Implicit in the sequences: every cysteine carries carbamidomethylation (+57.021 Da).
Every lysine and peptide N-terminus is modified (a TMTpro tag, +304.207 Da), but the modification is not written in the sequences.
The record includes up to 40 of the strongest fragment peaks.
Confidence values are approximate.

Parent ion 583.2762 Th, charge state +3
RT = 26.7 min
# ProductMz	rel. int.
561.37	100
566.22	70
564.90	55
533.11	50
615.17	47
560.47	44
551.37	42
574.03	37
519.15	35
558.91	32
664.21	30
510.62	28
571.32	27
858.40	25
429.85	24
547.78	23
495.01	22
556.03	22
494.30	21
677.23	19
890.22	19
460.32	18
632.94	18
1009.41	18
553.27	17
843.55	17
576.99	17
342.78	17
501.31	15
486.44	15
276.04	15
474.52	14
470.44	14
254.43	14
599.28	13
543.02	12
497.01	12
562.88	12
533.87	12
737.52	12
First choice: NM[Oxidation]YEEEINETR
Reliability: 0.99
Matched intensity: 29%
Bond coverage: 7 of 10
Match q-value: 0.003
Protein match: Lamin-B1 (Lmnb1, P14733)
Taxon: Mus musculus
Observed mass: 1746.807 Da
Assigned peaks: b2+ 566.22 | b7++ 615.17 | y4+ 519.15 | b6++ 558.91 | y8++ 510.62 | b4+ 858.40 | b5++ 494.30 | y7+ 890.22 | y8-H2O++ or y4-H2O+ 501.31 | y2+ 276.04

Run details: The sample was taken from Mus musculus. Recorded for this sample: material: liver; mixed channels: liver from 8 mouse strains (129S1/SvImJ, A/J, C57BL/6J, CAST/EiJ, NOD/ShiLtJ, NZO/HlLtJ, PWK/PhJ, WSB/EiJ). Cleaved with trypsin. Instrument: Orbitrap Eclipse (fragmentation by CID). The fragment scans are low resolution (about ±0.5 m/z).